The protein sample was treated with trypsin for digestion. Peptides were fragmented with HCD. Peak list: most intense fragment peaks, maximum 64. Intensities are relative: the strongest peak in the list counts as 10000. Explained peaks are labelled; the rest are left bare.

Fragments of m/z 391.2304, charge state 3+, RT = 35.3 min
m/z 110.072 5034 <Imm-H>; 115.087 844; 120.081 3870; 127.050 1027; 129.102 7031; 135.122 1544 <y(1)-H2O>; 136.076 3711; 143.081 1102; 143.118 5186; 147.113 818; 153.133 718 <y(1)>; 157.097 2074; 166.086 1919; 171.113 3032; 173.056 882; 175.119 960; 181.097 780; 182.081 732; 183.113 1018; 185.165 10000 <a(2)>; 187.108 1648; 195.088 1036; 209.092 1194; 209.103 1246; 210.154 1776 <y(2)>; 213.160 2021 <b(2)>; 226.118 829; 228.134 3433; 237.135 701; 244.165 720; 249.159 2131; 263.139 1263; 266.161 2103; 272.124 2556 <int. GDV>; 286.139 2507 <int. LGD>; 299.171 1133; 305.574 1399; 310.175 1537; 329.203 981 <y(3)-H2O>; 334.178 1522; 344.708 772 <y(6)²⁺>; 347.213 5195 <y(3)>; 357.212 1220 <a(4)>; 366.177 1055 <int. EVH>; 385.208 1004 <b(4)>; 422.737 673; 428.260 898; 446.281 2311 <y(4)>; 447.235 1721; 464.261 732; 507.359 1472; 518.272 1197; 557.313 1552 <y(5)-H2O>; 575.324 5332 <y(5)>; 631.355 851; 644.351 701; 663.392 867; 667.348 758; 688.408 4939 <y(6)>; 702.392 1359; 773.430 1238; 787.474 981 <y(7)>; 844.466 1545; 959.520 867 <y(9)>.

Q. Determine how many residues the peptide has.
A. Its length is 11 residues.

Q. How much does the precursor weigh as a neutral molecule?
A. 1170.669 Da, obtained as 3 × (m/z − 1.00728).

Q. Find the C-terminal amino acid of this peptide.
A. The residue is lysine (K).

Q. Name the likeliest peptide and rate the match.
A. VLGDVIEVHGK(+6.02)
Confidence: 0.99

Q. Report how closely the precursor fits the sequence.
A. m/z calculated: 391.2307. Resulting error: -0.9 ppm.